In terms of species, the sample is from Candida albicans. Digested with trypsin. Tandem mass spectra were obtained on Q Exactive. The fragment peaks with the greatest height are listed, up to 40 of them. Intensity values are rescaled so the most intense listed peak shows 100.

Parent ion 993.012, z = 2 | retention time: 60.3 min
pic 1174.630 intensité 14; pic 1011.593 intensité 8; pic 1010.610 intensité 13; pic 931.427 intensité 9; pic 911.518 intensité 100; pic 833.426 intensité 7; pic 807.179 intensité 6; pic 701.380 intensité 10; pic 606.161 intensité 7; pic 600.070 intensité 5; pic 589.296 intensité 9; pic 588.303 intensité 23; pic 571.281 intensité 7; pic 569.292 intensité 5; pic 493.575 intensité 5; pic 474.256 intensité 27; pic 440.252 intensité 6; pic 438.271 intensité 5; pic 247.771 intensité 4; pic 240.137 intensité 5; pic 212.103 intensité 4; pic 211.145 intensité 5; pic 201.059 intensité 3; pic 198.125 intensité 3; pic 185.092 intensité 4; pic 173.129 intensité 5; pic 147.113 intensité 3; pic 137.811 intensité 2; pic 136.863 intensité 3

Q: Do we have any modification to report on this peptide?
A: Yes. What should be reported: cyclisation to pyroglutamate on the N-terminus.

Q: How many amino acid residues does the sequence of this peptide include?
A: The peptide is 17 residues long.

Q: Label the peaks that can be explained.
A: {"y1 +K": 147.113, "y4 +PTE": 474.256, "y5 +N": 588.303, "y6 +I": 701.380, "y8 +PL": 911.518, "b2 +[-17.0265]-QK": 240.137, "b4 +SL": 440.252, "b5 +E": 569.292, "y5-NH3": 571.281, "int(PL)": 211.145, "int(NP)": 212.103, "int(PLIN)": 438.271}

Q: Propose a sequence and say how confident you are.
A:
* [-17.0265]-QKSLEENYVPLINPTEK, firm, 99%